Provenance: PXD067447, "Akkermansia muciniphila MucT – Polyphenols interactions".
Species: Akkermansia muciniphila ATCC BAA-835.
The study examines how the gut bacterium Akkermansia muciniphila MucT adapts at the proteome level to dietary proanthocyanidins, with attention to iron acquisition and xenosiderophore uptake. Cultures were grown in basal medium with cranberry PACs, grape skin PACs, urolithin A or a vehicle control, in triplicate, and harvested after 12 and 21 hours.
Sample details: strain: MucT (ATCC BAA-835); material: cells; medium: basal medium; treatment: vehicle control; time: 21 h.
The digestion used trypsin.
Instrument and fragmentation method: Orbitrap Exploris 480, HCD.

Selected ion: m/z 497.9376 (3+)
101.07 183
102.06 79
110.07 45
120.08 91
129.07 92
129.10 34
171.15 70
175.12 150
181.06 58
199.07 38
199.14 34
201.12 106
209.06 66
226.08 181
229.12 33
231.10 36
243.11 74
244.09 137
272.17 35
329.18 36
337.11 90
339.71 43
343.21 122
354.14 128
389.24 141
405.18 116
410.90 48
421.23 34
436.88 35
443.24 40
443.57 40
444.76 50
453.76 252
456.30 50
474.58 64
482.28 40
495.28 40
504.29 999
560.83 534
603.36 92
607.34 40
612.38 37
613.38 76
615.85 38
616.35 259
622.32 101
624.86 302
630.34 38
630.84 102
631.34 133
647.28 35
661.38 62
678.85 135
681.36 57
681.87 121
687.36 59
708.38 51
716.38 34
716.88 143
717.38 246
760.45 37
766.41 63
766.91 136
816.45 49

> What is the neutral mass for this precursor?
Multiplying (m/z − 1.00728) by 3 gives a neutral mass of 1490.791 Da.

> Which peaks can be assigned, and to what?
- immonium Q, 101.07
- a1+, 102.06
- y1+, 175.12
- int EV-CO, 201.12
- b2-H2O+, 226.08
- int EV, 229.12
- int TE, 231.10
- int NQ, 243.11
- b2+, 244.09
- y5++, 339.71
- y6++, 389.24
- y7-H2O++, 444.76
- y7++, 453.76
- y8-H2O++, 495.28
- y8++, 504.29
- y9++, 560.83
- y10-H2O++, 615.85
- y10-NH3++, 616.35
- y10++, 624.86
- y5-NH3+, 661.38
- y6-NH3+, 760.45

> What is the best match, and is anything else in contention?
ENQLTEVYRALR
Probability: 99%

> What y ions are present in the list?
y1, y5, y6, y7, y8, y9 and y10.

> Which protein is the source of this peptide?
Uncharacterized protein (Amuc_1473, B2UL22), residues 266 to 277.

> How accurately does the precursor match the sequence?
Since the calculated m/z is 497.9353, the error works out to +4.6 ppm.